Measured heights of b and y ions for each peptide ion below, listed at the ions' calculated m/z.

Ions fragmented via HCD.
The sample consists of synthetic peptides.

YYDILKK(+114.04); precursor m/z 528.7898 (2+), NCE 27
261.1557 ... 8 (y(1))
327.1339 ... 19 (b(2))
389.2507 ... 16 (y(2))
442.1609 ... 23 (b(3))
447.2582 ... 3 (y(6)(2+))
502.3347 ... 22 (y(3))
555.2449 ... 3 (b(4))
615.4188 ... 17 (y(4))
668.3290 ... 1 (b(5))
730.4457 ... 100 (y(5))
893.5091 ... 23 (y(6))

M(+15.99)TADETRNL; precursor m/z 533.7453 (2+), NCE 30
132.1019 ... 10 (y(1))
249.0903 ... 58 (b(2))
320.1275 ... 12 (b(3))
402.2459 ... 11 (y(3))
468.1980 ... 7 (b(8)(2+))
503.2936 ... 28 (y(4))
632.3362 ... 32 (y(5))
747.3632 ... 85 (y(6))
818.4003 ... 100 (y(7))
919.4479 ... 16 (y(8))

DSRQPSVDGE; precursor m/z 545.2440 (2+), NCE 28
148.0604 ... 83 (y(1))
203.0663 ... 6 (b(2))
205.0819 ... 96 (y(2))
292.6430 ... 2 (b(5)(2+))
320.1089 ... 53 (y(3))
336.1590 ... 16 (b(6)(2+))
359.1674 ... 20 (b(3))
419.1772 ... 8 (y(4))
443.2067 ... 13 (b(8)(2+))
471.7174 ... 18 (b(9)(2+))
487.2259 ... 61 (b(4))
506.2093 ... 3 (y(5))
584.2787 ... 5 (b(5))
603.2620 ... 27 (y(6))
671.3107 ... 42 (b(6))
731.3206 ... 1 (y(7))
770.3792 ... 100 (b(7))
885.4061 ... 68 (b(8))
887.4218 ... 4 (y(8))
942.4276 ... 26 (b(9))

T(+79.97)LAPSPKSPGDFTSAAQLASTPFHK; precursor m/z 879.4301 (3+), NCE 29
147.1128 ... 9 (y(1))
284.1717 ... 10 (y(2))
295.1053 ... 20 (b(2))
366.1425 ... 36 (b(3))
528.2929 ... 45 (y(4))
550.2984 ... 11 (y(10)(2+))
585.8170 ... 8 (y(11)(2+))
629.3406 ... 25 (y(5))
716.3726 ... 62 (y(6))
733.8318 ... 6 (b(14)(2+))
787.4097 ... 100 (y(7))
900.4938 ... 67 (y(8))
1028.5524 ... 37 (y(9))
1099.5895 ... 40 (y(10))
1136.0739 ... 43 (y(22)(2+))
1170.6266 ... 16 (y(11))
1171.5924 ... 11 (y(23)(2+))
1257.6586 ... 14 (y(12))
1505.7747 ... 8 (y(14))

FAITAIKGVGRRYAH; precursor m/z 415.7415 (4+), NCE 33
156.0768 ... 13 (y(1))
219.1128 ... 8 (b(2))
227.1139 ... 1 (y(2))
386.2281 ... 3 (y(10)(3+))
409.9072 ... 6 (y(11)(3+))
443.5897 ... 15 (y(12)(3+))
458.2490 ... 15 (y(8)(2+))
481.2844 ... 2 (y(13)(3+))
504.9634 ... 1 (y(14)(3+))
522.2965 ... 27 (y(9)(2+))
578.8385 ... 24 (y(10)(2+))
614.3571 ... 41 (y(11)(2+))
664.8809 ... 100 (y(12)(2+))
721.4230 ... 3 (y(13)(2+))